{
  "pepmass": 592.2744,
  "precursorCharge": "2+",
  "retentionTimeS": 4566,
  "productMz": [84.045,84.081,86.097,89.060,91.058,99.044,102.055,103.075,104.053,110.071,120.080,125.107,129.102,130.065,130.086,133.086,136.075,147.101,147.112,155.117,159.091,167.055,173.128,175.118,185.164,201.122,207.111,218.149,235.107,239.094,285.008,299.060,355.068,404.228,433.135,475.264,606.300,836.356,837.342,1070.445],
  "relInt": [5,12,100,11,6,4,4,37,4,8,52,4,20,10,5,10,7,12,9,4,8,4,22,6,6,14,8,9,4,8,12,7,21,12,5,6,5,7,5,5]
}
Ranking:
1. LSFDDMAWAK (confidence 99%)
PTMs: none | Error: -3.1 ppm | Share of listed intensity explained: 60% | Neutral mass: 1182.534 Da | Order not fixed by the main ion series: L1-S2
Identified fragments: imm K-NH3 = 84.081, imm L/I = 86.097, imm M = 104.053, imm F = 120.080, y1-H2O+ = 129.102, y1-NH3+ = 130.086, y1+ = 147.112, imm W = 159.091, a2+ = 173.128, b2+ = 201.122, int. SF-CO = 207.111, y2+ = 218.149, int. SF = 235.107, y3+ = 404.228, int. DDMA = 433.135, y4+ = 475.264, y5+ = 606.300, y7+ = 836.356

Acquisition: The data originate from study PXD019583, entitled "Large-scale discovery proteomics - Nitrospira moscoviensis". Sample from Nitrospira moscoviensis. The sample: run type: fraction series; strain: M-1; genome: NZ_CP011801.1; material: cells; medium: NOB mineral salts medium with nitrite; setting: membrane bioreactor, steady state; extract: soluble protein fraction, high pH reversed-phase fractionated; fraction: high pH fraction 6. The proteins were cleaved with trypsin. Measured on Q Exactive.